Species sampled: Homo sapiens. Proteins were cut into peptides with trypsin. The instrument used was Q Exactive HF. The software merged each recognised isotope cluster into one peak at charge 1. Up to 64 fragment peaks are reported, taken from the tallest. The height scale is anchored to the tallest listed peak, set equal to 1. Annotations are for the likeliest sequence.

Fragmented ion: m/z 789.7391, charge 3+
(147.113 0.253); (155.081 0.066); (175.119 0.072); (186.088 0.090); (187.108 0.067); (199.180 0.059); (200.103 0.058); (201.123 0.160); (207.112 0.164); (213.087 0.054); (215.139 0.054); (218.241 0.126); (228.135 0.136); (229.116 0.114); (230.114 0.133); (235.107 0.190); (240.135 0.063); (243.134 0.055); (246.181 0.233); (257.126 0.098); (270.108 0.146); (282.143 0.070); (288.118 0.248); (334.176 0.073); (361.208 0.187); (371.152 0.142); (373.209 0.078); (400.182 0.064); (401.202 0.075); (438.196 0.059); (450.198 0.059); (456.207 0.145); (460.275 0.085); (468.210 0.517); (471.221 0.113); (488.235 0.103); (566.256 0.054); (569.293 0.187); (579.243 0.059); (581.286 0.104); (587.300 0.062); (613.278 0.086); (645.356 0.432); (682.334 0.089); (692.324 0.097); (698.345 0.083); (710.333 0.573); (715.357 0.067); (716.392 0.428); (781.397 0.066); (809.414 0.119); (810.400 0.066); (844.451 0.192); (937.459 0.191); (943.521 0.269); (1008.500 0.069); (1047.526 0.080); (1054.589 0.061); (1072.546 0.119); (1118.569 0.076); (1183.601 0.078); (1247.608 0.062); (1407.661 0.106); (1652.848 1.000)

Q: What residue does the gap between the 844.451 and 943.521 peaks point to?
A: The gap amounts to 99.070; the matching residue is valine (V) at residue mass 99.068.

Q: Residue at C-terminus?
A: It is lysine (K).

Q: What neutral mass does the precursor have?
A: Applying (m/z − 1.00728) × 3 yields 2366.195 Da.

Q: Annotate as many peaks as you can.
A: 147.11 y1, 155.08 b2-H2O, 186.09 int(GQ), 187.11 int(SV), 200.10 int(QA), 201.12 int(LS), 215.14 int(LE-CO), 228.14 int(VQ), 229.12 int(DL), 243.13 int(LE), 246.18 y2, 257.13 int(QAG), 270.11 b3-H2O, 282.14 int(PPS), 288.12 b3, 361.21 y3, 373.21 a4, 400.18 int(GQVD), 401.20 b4, 460.28 y4, 468.21 int(PPSAD), 488.24 b5, 569.29 b6-H2O, 587.30 b6, 613.28 int(PSADLE), 645.36 y6, 715.36 b7, 716.39 y7, 844.45 y8, 943.52 y9, 1407.66 b14-NH3, 1652.85 y16

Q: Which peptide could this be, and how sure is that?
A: ATDLSVQPPSADLEVQAGQVDVK
Match probability: 99%
Other possibilities: none found